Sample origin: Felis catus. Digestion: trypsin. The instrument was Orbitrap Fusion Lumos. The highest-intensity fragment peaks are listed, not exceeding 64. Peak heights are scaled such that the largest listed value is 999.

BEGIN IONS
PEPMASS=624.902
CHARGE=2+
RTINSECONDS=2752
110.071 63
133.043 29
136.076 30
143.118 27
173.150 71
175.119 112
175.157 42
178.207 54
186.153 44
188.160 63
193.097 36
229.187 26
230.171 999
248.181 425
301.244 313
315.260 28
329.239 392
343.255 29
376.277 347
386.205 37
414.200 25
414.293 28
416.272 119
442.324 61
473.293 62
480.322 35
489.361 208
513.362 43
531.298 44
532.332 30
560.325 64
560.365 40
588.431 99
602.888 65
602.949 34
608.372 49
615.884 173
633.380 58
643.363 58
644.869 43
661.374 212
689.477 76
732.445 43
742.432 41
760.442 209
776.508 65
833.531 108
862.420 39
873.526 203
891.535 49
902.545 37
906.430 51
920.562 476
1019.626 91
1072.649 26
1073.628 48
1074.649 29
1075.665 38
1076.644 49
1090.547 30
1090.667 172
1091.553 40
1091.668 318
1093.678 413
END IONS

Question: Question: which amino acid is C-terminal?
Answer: Lysine (K)

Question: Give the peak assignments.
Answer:
* 376.277 = y1
* 489.361 = y2
* 588.431 = y3
* 689.477 = y4
* 776.508 = y5
* 833.531 = y6
* 920.562 = y7
* 329.239 = b1
* 416.272 = b2
* 473.293 = b3
* 560.325 = b4
* 661.374 = b5
* 760.442 = b6
* 873.526 = b7
* 902.545 = y7-H2O
* 643.363 = b5-H2O
* 742.432 = b6-H2O
* 301.244 = a1
* 532.332 = a4
* 633.380 = a5
* 732.445 = a6
* 230.171 = whole tag

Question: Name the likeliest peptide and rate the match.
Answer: [TMT6plex]-VSGSTVLK[TMT6plex] - 0.99